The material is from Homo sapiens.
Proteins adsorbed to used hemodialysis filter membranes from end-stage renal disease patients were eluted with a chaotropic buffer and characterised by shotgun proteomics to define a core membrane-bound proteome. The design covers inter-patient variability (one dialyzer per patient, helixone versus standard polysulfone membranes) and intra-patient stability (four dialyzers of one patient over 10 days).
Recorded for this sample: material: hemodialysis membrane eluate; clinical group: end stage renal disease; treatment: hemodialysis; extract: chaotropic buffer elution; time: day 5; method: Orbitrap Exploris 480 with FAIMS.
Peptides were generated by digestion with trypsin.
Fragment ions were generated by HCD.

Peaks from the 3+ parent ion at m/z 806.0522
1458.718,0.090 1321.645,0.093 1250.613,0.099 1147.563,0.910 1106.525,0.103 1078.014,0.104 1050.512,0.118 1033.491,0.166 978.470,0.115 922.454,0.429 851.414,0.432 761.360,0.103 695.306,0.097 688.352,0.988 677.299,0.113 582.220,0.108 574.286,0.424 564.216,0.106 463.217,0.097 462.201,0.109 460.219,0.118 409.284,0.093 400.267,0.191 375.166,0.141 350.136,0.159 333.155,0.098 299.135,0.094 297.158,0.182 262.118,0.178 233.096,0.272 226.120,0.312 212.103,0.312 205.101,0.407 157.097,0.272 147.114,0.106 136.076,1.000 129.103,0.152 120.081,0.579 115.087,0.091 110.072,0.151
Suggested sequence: TMYGEILSPNYPQAYPSEVEK
P(correct): 99%
Modifications: none
Monoisotopic mass: 2415.1304 Da
Backbone bonds with an ion: 11 of 20
Protein match: Complement C1s subcomponent (C1S, P09871)
Residues: 18-38
Organism: Homo sapiens
Termini: one end was not made by the enzyme
Labelled peaks: 129.10: y1-H2O, 136.08: imm(Y), 147.11: y1, 205.10: a2, 212.10: int(PN), 226.12: int(PQ), 233.10: b2, 297.16: int(PQA), 299.14: int(SPN), 350.14: int(YGE), 375.17: int(PNY), 460.22: int(YPQA), 462.20: int(SPNY), 463.22: int(YGEI), 564.22: b5-H2O, 574.29: y10^2+, 582.22: b5, 677.30: b6-H2O, 688.35: y6, 695.31: b6, 761.36: y13^2+, 851.41: y7, 922.45: y8, 1033.49: y9-NH3, 1050.51: y9, 1106.53: b10, 1147.56: y10